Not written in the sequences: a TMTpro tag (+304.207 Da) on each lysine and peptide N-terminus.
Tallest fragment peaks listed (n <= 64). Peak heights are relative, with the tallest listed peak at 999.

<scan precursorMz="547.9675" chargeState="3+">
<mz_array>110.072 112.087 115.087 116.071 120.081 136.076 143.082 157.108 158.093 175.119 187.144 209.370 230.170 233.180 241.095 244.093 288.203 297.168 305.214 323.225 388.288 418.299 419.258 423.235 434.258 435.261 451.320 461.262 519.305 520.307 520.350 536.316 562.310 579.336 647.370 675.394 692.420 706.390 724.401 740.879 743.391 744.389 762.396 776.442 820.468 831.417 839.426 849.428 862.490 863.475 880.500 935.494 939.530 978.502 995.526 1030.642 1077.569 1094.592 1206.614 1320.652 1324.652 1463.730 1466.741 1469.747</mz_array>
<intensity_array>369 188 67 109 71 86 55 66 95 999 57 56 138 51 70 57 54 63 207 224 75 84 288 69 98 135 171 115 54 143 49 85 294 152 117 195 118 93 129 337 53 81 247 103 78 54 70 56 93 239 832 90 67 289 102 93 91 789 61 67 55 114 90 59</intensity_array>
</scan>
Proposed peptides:
  NEVDSTLTFRR	99%
Modified residues: only the fixed ones; Calculated monoisotopic mass: 1640.8807 Da; Mass error: -0.0 ppm; Matched intensity: 62%; From protein: Succinate dehydrogenase [ubiquinone] iron-sulfur subunit, mitochondrial (SDHB, P21912); Protein positions: 81-91; Neutral mass: 1640.881 Da
Assignments: 175.12 is y1, 579.34 is y4, 692.42 is y5, 880.50 is y7, 995.53 is y8, 1094.59 is y9, 419.26 is b1, 647.37 is b3, 762.40 is b4, 849.43 is b5, 157.11 is y1-H2O, 158.09 is y1-NH3, 461.26 is y3-NH3, 562.31 is y4-NH3, 675.39 is y5-NH3, 776.44 is y6-NH3, 862.49 is y7-H2O, 863.48 is y7-NH3, 978.50 is y8-NH3, 1077.57 is y9-NH3, 1206.61 is y10-NH3, 744.39 is b4-H2O, 831.42 is b5-H2O, 520.31 is a2, 112.09 is immonium R-NH3, 120.08 is immonium F, 305.21 is cleaved tag

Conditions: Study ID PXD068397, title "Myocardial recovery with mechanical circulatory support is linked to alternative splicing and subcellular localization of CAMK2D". The sample was taken from Homo sapiens. Digested with trypsin. Acquisition was done on Q Exactive HF-X. Fragment m/z values are singly charged equivalents where a charge could be assigned, and as recorded otherwise.